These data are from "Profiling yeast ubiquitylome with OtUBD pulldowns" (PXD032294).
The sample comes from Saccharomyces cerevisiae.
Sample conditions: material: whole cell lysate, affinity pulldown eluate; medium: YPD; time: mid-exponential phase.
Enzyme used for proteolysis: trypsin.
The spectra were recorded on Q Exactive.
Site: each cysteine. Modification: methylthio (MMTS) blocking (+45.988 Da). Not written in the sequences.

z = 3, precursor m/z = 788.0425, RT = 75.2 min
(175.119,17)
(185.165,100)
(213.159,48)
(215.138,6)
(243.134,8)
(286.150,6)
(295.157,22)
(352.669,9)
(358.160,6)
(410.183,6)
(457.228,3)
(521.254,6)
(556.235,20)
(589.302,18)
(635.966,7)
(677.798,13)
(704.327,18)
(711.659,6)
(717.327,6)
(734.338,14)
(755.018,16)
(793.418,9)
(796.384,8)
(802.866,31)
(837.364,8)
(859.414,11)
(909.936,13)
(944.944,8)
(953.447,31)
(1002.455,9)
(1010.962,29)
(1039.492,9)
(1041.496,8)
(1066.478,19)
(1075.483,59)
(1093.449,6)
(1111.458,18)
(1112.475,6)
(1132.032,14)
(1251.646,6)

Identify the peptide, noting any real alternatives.
VLEDSTIHIKDYEDDERER
Confidence: almost certain

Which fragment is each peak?
175.119 -> y1, 589.302 -> y4, 295.157 -> y4(2+), 704.327 -> y5, 352.669 -> y5(2+), 410.183 -> y6(2+), 1111.458 -> y8, 556.235 -> y8(2+), 677.798 -> y10(2+), 734.338 -> y11(2+), 802.866 -> y12(2+), 859.414 -> y13(2+), 909.936 -> y14(2+), 953.447 -> y15(2+), 1010.962 -> y16(2+), 1075.483 -> y17(2+), 717.327 -> y17(3+), 1132.032 -> y18(2+), 755.018 -> y18(3+), 213.159 -> b2, 457.228 -> b4, 1251.646 -> b11, 286.150 -> y2-18, 1093.449 -> y8-18, 944.944 -> y15-17(2+), 1002.455 -> y16-17(2+), 1066.478 -> y17-18(2+), 185.165 -> a2, 215.138 -> internal TI, 243.134 -> internal LE, 358.160 -> internal LED